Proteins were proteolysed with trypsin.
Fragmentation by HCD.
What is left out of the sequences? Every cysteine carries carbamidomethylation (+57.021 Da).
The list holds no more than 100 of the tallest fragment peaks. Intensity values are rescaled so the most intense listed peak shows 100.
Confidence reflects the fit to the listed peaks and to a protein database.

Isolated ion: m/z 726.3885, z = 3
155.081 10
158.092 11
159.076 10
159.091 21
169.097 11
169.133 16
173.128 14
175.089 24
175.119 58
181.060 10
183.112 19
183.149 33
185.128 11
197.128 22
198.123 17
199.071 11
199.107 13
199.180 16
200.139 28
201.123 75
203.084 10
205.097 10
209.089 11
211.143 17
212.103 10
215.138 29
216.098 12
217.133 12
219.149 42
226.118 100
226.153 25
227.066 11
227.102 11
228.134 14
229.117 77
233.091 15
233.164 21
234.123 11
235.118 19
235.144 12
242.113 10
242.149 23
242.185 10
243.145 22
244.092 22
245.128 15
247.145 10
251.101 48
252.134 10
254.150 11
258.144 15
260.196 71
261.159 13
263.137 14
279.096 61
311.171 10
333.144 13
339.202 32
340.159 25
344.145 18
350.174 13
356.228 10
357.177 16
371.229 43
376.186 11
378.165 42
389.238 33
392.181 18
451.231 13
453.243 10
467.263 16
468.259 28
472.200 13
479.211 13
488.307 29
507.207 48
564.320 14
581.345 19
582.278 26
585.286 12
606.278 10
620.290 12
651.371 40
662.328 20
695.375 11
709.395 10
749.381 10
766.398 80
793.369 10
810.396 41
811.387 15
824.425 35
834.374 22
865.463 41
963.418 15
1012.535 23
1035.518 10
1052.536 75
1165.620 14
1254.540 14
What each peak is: y2 +IK at 260.196, y3 +E at 389.238, y4 +V at 488.307, y5 +Y at 651.371, y6 +N(deam) at 766.398, y7 +V at 865.463, y8 +F at 1012.535, b2 +KN at 243.145, b4 +PQ at 468.259, b5 +L at 581.345, b6 +Q at 709.395, b7 +D at 824.425, b9 +LD at 1052.536, b10 +I at 1165.620, y2-18 at 242.185, y3-18 at 371.229, b2-17 at 226.118, b4-17 at 451.231, b9-17 at 1035.518, internal PQL at 339.202, internal NPQ at 340.159, internal DLD at 344.145, internal LQD at 357.177, internal DIF at 376.186, internal VN(deam)Y at 378.165, internal YVE at 392.181, internal NPQL at 453.243, internal PQLQ at 467.263, internal QDLD at 472.200, internal N(deam)YVE at 507.207, internal PQLQDL at 695.375
Peptide: KNPQLQDLDIFVN(deam)YVEIK
Reliability: 99%
PTMs: deamidation on N13
Molecular formula: C100H157N23O31
Calculated mass: 2176.1416 Da
Error: +1.0 ppm
Explained intensity: 42%
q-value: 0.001